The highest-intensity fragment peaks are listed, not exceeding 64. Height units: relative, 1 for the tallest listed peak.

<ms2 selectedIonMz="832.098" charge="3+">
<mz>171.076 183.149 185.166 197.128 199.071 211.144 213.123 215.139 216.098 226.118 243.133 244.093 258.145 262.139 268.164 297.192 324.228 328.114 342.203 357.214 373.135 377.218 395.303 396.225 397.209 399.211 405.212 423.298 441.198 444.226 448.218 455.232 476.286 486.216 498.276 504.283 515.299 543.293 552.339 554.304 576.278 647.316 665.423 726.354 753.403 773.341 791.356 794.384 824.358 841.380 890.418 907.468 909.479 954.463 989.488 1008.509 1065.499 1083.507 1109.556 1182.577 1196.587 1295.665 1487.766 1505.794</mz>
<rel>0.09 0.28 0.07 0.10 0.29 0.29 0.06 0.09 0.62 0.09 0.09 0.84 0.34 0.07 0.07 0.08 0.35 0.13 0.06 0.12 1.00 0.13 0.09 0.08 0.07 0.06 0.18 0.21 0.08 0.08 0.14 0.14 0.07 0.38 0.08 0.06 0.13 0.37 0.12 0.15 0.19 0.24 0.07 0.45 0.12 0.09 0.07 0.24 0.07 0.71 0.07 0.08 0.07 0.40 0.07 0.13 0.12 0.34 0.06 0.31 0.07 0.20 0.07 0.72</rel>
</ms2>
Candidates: {"(+57.02)-GEELFTGVVPILVELDGDVNGHK": "moderate, 75%"}
Measured neutral mass: 2493.272 Da
Matched peaks: 455.232: y4, 554.304: y5, 726.354: y7, 841.380: y8, 954.463: y9, 1083.507: y10, 1182.577: y11, 1295.665: y12, 1505.794: y14, 753.403: y14^2+, 244.093: b2, 373.135: b3, 486.216: b4, 791.356: b7, 890.418: b8, 989.488: b9, 824.358: y8-17, 1065.499: y10-18, 773.341: b7-18, 216.098: a2, 183.149: int. PI-28, 197.128: int. VP, 211.144: int. PI, 215.139: int. EL-28, 243.133: int. EL, 258.145: int. TGV, 324.228: int. PIL, 342.203: int. LVE, 357.214: int. TGVV, 405.212: int. FTGV, 423.298: int. VPIL, 552.339: int. PILVE, 665.423: int. PILVEL

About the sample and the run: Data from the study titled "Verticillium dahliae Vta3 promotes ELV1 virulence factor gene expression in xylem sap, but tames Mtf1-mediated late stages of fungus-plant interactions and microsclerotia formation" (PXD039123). Species sampled: Verticillium dahliae JR2. Sample details: strain: JR2; material: mycelium; medium: potato dextrose medium; time: 5 days growth; extract: GFP-Trap pull-down eluate. Peptides were generated by digestion with trypsin. Data acquired on Q Exactive HF. These are deconvoluted peaks, so an ion of higher charge, the precursor included, can appear at its 1+ m/z.